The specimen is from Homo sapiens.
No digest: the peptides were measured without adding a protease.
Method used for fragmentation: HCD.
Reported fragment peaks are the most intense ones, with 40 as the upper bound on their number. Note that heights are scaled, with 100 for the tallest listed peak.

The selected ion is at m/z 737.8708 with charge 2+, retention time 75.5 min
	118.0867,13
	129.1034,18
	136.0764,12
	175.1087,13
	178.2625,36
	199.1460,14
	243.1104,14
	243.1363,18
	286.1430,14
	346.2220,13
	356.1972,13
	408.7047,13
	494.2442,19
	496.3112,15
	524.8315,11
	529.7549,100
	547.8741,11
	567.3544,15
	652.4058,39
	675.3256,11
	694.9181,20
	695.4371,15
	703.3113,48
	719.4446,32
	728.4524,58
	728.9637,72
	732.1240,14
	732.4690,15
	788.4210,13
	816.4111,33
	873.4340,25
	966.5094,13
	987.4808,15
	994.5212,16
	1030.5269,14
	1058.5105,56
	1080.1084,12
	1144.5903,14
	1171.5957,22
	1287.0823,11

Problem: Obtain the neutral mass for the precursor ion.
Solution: 1473.727 Da. Working: subtract the proton mass 1.00728 from the m/z, then multiply by 2.

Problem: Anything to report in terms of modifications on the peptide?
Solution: Yes, it carries oxidation on M2.

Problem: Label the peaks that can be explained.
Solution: 118.0867 y1 +V, 175.1087 y2 +G, 703.3113 b6, 816.4111 b7 +L, 408.7047 b7++, 873.4340 b8 +G, 987.4808 b9 +N, 494.2442 b9++, 1058.5105 b10 +A, 529.7549 b10++, 1171.5957 b11 +L, 286.1430 y3-H2O, 675.3256 a6, 243.1104 int. GNA, 356.1972 int. LGNA

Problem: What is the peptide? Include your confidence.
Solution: RM(+15.99)ENGVLGNALEGV (98%)

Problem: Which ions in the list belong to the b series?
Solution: b6, b7, b8, b9, b10 and b11.

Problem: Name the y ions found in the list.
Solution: y1 and y2.

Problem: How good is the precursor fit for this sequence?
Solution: The calculated m/z comes out at 737.8696, for an error of +1.7 ppm.

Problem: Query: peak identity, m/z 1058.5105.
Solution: The signal at m/z 1058.5105 corresponds to b10, namely the first 10 residues (RMENGVLGNA), charge 1+.